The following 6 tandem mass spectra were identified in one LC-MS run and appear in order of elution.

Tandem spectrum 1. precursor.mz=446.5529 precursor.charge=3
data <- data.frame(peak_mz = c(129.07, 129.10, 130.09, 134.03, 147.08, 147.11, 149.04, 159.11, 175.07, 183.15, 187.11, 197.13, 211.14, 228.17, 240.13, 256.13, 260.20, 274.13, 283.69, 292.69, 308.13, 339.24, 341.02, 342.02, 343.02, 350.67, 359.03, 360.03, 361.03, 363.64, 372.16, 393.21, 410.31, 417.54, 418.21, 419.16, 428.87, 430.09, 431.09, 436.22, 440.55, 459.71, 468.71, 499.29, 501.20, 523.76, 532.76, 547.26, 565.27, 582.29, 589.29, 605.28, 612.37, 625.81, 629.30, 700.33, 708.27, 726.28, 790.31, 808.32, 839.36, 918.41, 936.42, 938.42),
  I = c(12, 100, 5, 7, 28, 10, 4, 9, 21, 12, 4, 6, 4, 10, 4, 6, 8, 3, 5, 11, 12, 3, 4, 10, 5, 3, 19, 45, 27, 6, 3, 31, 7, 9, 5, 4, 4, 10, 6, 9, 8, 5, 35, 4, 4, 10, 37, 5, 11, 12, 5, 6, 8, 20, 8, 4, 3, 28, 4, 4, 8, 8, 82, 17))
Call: SSVKPIC[+58.0055]EKC[+58.0055]K
Estimated confidence: 0.90
Alternative assignments: none in contention
From protein: Large ribosomal subunit protein bL36 (rpmJ, A0AA41K4L5)
Peak labels: 147.11 is y1, 308.13 is y2, 436.22 is y3, 565.27 is y4, 726.28 is y5, 363.64 is y5++, 839.36 is y6, 936.42 is y7, 468.71 is y7++, 532.76 is y8++, 582.29 is y9++, 625.81 is y10++, 417.54 is y10+++, 175.07 is b2, 499.29 is b5, 612.37 is b6, 129.10 is y1-H2O, 130.09 is y1-NH3, 418.21 is y3-H2O, 547.26 is y4-H2O, 274.13 is y4-H2O++, 708.27 is y5-H2O, 918.41 is y7-H2O, 459.71 is y7-H2O++, 523.76 is y8-H2O++, 256.13 is b3-H2O, 147.08 is a2, 440.55 is p-H2O+++, 159.11 is internal SV-CO, 183.15 is internal PI-CO, 187.11 is internal SV, 211.14 is internal PI, 228.17 is internal VK, 339.24 is internal KPI, 372.16 is internal PIC[+58.0055], 419.16 is internal C[+58.0055]EK, 501.20 is internal PIC[+58.0055]E, 629.30 is internal PIC[+58.0055]EK, 790.31 is internal PIC[+58.0055]EKC[+58.0055]

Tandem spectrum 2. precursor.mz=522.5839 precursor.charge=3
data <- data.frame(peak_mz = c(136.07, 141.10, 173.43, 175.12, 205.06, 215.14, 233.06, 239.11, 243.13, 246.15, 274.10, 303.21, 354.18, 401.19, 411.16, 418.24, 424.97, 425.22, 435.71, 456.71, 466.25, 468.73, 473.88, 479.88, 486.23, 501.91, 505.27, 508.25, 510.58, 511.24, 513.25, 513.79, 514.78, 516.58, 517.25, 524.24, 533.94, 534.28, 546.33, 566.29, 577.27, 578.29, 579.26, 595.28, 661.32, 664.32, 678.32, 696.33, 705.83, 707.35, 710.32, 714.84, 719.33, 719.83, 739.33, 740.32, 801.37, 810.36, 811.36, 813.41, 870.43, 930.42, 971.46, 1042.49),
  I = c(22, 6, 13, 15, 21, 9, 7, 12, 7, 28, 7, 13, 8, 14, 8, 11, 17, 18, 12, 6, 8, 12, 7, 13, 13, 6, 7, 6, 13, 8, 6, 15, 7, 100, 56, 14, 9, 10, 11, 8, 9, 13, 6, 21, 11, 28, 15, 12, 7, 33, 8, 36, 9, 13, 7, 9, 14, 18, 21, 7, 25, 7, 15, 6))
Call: HTGDLATYC[+58.0055]KDRK
Estimated confidence: 0.90
Alternative assignments: none in contention
From protein: Glyoxylate carboligase (ABID13_002831, A0AA41K554)
Peak labels: 303.21 is y2, 418.24 is y3, 546.33 is y4, 707.35 is y5, 354.18 is y5++, 435.71 is y6++, 971.46 is y7, 486.23 is y7++, 1042.49 is y8, 578.29 is y9++, 664.32 is y11++, 714.84 is y12++, 239.11 is b2, 411.16 is b4, 524.24 is b5, 595.28 is b6, 696.33 is b7, 710.32 is b12++, 705.83 is y12-H2O++, 577.27 is b6-H2O, 678.32 is b7-H2O, 516.58 is p-H2O+++, 274.10 is internal TGD, 136.07 is immonium Y

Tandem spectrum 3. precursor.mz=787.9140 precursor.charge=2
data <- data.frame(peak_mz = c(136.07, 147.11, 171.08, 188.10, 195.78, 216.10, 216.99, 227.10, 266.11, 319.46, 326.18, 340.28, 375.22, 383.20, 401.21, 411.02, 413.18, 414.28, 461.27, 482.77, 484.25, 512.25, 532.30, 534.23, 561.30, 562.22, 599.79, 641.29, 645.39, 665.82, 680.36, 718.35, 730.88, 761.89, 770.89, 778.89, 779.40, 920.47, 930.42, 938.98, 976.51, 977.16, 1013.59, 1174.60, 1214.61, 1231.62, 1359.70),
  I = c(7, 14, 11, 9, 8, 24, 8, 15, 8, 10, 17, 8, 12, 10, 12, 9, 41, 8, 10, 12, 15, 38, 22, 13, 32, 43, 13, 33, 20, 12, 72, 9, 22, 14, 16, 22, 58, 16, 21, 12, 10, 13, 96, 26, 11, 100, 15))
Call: NTKGC[+58.0055]PTAVIANTVK
Estimated confidence: 0.90
Alternative assignments: none in contention
From protein: Transketolase (WMQ36_01990, A0ABV1D3S5)
Peak labels: 147.11 is y1, 461.27 is y4, 532.30 is y5, 645.39 is y6, 1013.59 is y10, 1174.60 is y11, 1231.62 is y12, 680.36 is y13++, 730.88 is y14++, 216.10 is b2, 401.21 is b4, 562.22 is b5, 930.42 is b9, 1214.61 is y12-NH3, 326.18 is b3-H2O, 383.20 is b4-H2O, 188.10 is a2, 534.23 is a5, 778.89 is p-H2O++, 779.40 is p-NH3++

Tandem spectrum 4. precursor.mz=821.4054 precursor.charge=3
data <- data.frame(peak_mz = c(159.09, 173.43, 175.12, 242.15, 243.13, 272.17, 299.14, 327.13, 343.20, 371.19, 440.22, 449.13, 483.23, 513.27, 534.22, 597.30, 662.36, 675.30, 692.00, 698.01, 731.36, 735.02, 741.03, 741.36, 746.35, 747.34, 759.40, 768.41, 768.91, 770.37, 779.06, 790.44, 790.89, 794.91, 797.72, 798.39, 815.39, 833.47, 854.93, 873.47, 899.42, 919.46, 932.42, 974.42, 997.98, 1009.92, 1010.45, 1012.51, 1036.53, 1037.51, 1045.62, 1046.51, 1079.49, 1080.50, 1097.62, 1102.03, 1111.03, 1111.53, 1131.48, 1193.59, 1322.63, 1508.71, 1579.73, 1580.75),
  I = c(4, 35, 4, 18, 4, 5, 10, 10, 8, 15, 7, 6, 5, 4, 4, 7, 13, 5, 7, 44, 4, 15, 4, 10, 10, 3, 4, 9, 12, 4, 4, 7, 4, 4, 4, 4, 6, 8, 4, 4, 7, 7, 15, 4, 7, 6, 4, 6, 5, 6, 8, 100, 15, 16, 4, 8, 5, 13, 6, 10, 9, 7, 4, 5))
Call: AGIEPGTEKAWEIC[+58.0055]EKYNLPR
Estimated confidence: 0.90
Alternative assignments: none in contention
From protein: Putative translation elongation factor G (CLOSTASPAR_05682, C0D8T3)
Peak labels: 175.12 is y1, 272.17 is y2, 662.36 is y5, 1080.50 is y8, 1193.59 is y9, 597.30 is y9++, 1322.63 is y10, 1508.71 is y11, 997.98 is y16++, 1046.51 is y17++, 1111.03 is y18++, 797.72 is y20+++, 242.15 is b3, 371.19 is b4, 746.35 is y11-NH3++, 1037.51 is y17-H2O++, 1102.03 is y18-H2O++, 343.20 is a4, 815.39 is p-H2O+++, 243.13 is internal IE, 159.09 is immonium W, 1111.53 is y18++ isotope

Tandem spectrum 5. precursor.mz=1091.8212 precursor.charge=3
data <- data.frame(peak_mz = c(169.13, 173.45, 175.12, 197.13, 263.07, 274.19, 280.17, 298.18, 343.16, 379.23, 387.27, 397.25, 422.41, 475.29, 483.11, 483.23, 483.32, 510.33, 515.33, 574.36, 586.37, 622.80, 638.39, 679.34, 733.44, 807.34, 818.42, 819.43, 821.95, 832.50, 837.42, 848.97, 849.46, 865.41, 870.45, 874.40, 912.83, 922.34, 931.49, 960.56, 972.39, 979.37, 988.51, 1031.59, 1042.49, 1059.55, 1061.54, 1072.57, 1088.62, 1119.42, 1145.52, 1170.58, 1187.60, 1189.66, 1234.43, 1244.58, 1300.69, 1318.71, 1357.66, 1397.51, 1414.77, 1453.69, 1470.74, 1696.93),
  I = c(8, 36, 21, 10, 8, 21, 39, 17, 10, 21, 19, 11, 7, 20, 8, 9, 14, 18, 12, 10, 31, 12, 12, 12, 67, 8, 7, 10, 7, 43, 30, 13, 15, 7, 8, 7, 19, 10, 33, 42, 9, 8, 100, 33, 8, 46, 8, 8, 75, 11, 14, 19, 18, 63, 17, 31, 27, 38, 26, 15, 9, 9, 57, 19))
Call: DM[+15.9949]PLHNSC[+58.0055]FDYNDDTLETGAQVFAQLVR
Estimated confidence: 0.90
Alternative assignments: none in contention
From protein: Amidohydrolase (CLOSTASPAR_05263, C0D7L6)
Peak labels: 175.12 is y1, 274.19 is y2, 387.27 is y3, 515.33 is y4, 586.37 is y5, 733.44 is y6, 832.50 is y7, 960.56 is y8, 1031.59 is y9, 1088.62 is y10, 1189.66 is y11, 1318.71 is y12, 263.07 is b2, 1119.42 is b9, 1397.51 is b11, 1300.69 is y12-H2O, 1414.77 is y13-NH3, 912.83 is b15-H2O++

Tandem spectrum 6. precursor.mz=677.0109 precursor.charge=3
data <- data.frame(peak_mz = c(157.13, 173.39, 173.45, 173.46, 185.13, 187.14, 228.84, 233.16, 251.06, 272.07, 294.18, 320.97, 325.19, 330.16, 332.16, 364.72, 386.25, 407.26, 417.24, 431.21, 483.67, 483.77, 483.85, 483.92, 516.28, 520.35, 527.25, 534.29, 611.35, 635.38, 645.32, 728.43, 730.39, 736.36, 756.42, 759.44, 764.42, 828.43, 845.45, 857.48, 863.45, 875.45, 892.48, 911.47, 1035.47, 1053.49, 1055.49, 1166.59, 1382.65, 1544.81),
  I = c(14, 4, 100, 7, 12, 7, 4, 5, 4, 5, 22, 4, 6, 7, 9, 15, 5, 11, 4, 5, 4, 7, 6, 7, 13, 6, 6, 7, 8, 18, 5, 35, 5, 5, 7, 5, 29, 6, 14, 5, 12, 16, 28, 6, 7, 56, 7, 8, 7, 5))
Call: LAFTTLDTLC[+58.0055]QEDLLFK
Estimated confidence: 0.90
Alternative assignments: none in contention
From protein: ABC transporter substrate-binding protein (WMQ36_00060, A0ABV1CZ05)
Peak labels: 294.18 is y2, 407.26 is y3, 520.35 is y4, 635.38 is y5, 764.42 is y6, 892.48 is y7, 1053.49 is y8, 527.25 is y8++, 1166.59 is y9, 1382.65 is y11, 185.13 is b2, 534.29 is b5, 863.45 is b8, 875.45 is y7-NH3, 1035.47 is y8-H2O, 516.28 is b5-H2O, 845.45 is b8-H2O, 157.13 is a2, 330.16 is internal TLD, 431.21 is internal TTLD

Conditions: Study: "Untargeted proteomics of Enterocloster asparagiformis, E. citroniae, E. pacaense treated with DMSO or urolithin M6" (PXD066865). Study of urolithin metabolism by gut Enterocloster species. Cultures of E. asparagiformis, E. citroniae and E. pacaense were treated with urolithin M6 or DMSO vehicle, and untargeted proteomics was used to find proteins induced by the urolithin, leading to a 10-hydroxy urolithin dehydroxylase operon (uxd). Sample details: material: cell lysate; treatment: vehicle (DMSO); time: 4 h. The protease used was trypsin. The peptides were measured on Orbitrap Fusion.